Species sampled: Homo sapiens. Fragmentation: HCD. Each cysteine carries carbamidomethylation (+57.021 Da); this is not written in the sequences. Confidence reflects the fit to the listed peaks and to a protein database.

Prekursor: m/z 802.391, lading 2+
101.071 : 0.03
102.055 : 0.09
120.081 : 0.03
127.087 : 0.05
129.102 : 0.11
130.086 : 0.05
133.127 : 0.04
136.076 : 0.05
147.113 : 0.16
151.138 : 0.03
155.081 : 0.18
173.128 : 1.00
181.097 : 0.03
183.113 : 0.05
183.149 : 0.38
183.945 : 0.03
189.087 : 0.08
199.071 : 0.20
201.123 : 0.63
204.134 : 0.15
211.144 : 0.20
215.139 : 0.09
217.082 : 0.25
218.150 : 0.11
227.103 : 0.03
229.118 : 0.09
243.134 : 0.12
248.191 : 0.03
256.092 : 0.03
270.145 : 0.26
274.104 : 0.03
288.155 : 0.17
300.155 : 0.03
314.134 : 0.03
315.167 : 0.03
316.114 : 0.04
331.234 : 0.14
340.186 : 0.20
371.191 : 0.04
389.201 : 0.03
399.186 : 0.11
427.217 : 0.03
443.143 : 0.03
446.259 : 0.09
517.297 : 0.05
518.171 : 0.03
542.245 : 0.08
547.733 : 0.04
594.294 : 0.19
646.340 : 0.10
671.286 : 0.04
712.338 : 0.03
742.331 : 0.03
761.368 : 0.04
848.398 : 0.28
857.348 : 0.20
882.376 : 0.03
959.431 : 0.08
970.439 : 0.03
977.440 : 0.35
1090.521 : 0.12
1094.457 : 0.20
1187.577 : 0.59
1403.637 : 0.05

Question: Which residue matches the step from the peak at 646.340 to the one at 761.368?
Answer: The gap comes to 115.028. The residue that fits is aspartate (D), residue mass 115.027.

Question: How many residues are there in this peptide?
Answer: Residue count: 15.

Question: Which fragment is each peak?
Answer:
immonium E 102.055
y(1)-H2O 129.102
y(1)-NH3 130.086
y(1) 147.113
a(2) 173.128
b(2)-H2O 183.113
internal-PL-CO 183.149
internal-SE-CO 189.087
internal-SE-H2O 199.071
b(2) 201.123
internal-PL 211.144
internal-LE-CO 215.139
internal-SE 217.082
y(2) 218.150
internal-EP 227.103
internal-DL 229.118
internal-LE 243.134
b(3)-H2O 270.145
b(3) 288.155
internal-ADL 300.155
internal-SEP 314.134
internal-DEA 316.114
y(3) 331.234
internal-EPL 340.186
internal-ADLA 371.191
b(4)-H2O 399.186
internal-LSEP 427.217
y(4) 446.259
y(5) 517.297
internal-PLESD 542.245
y(11)²⁺ 594.294
y(6) 646.340
internal-PLESDE 671.286
y(7) 761.368
y(8) 848.398
y(9)-H2O 959.431
y(9) 977.440
y(10) 1090.521
y(11) 1187.577

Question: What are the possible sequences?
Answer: {"SLSEPLESDEADLAK": 0.99}

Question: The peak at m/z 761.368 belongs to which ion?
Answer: The ion observed at m/z 761.368 is y(7). It represents the last 7 residues (DEADLAK), charge 1+.